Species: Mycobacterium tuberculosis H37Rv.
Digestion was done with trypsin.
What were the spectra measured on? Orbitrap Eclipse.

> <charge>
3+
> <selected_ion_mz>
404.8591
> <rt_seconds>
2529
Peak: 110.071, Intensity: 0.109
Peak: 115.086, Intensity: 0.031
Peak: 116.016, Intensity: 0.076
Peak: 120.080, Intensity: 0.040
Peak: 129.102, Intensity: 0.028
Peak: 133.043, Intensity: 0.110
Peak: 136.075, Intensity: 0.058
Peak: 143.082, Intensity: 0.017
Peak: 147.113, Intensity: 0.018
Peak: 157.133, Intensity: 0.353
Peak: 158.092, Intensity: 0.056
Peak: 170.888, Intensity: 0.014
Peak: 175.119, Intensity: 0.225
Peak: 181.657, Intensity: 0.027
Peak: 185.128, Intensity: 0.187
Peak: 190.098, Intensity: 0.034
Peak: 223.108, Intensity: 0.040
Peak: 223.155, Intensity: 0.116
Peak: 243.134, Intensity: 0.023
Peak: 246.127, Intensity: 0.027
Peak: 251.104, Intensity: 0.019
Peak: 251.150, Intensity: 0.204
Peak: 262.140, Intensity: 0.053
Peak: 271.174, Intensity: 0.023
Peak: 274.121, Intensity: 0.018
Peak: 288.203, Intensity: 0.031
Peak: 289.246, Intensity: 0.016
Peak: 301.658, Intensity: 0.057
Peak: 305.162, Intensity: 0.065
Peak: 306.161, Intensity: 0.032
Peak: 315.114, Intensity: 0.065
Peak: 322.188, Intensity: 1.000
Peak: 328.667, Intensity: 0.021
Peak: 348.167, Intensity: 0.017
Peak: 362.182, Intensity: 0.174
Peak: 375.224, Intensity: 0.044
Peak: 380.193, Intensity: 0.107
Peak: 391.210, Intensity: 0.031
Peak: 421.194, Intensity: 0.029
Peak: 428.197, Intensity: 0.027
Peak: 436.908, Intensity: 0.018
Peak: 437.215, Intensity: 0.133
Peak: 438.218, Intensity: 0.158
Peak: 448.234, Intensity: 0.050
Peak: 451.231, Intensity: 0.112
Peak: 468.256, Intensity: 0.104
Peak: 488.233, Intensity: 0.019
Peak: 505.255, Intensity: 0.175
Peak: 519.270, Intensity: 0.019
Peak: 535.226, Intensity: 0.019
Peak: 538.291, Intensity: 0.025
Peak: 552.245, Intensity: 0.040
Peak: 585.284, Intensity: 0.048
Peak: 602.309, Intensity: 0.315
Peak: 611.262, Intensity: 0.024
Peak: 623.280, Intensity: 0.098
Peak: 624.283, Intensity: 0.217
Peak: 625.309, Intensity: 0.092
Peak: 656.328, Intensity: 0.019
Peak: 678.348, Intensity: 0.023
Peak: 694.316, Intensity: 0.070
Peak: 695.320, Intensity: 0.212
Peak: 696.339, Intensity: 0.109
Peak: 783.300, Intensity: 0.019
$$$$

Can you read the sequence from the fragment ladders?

For precursor m/z 404.8591 and charge 3+: neutral mass 1211.555 Da.

y ladder (C-terminus first), start = water + proton (19.018):
y1 175.119: +156.101 = R
y2 288.203: +113.084 = L/I
y3 448.234: +160.031 = C(+57.02)
y4 505.255: +57.021 = G
y5 602.309: +97.054 = P
MH+ minus the last y ion: 610.25 = a gap, left open

Series: b; read from: N-terminus; start: a proton (1.007):
b2 251.150: +250.143 = a gap that could be H + L/I
b3 380.193: +129.043 = E
b4 451.231: +71.038 = A
b5 611.262: +160.031 = C(+57.02)

Reading, N- to C-terminus: [250.143]EAC[+57.0215]PGC[+57.0215]LR (unresolved stretches are given as masses). Leu and Ile weigh the same, so both are written L.

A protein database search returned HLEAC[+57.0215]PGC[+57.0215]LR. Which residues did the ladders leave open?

- HL: calculated 250.143, observed 250.143
Peptide mass: 1211.554 Da (calculated).

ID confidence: 99%
Identified fragments:
mz,ion
175.119,y1
288.203,y2
448.234,y3
505.255,y4
602.309,y5
301.658,y5^2
251.150,b2
380.193,b3
451.231,b4
611.262,b5
158.092,y1-NH3
271.174,y2-NH3
488.233,y4-NH3
585.284,y5-NH3
362.182,b3-H2O
223.155,a2
315.114,int C[+57.0215]PG
428.197,int PGC[+57.0215]L
110.071,imm. H
133.043,imm. C(cam)
Looks chimeric with: LAADDFR (2+, m/z 404.20): b2 185.128, y2 322.188, y3 437.215, y4 552.245, y5 623.280, y6 694.316